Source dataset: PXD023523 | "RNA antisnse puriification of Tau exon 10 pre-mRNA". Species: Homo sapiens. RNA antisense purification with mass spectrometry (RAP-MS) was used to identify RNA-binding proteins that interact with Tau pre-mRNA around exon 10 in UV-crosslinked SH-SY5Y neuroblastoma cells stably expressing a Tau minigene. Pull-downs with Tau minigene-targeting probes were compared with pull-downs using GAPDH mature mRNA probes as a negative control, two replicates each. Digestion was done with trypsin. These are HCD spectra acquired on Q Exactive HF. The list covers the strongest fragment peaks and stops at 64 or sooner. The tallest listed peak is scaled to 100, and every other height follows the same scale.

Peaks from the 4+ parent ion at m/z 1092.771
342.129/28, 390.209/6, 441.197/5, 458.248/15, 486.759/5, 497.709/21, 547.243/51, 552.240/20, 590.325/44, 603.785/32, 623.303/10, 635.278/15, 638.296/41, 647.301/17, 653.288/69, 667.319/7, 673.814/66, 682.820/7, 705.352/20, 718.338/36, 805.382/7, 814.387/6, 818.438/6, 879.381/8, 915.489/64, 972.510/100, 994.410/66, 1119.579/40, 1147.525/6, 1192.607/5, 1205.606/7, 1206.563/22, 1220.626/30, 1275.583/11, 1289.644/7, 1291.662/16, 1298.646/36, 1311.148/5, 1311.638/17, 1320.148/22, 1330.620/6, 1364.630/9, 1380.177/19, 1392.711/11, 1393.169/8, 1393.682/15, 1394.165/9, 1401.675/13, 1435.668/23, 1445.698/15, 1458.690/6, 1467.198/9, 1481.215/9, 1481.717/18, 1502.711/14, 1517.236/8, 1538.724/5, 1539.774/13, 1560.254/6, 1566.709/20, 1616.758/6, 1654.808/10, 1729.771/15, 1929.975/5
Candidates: no peptide assigned
Neutral mass: 4367.055 Da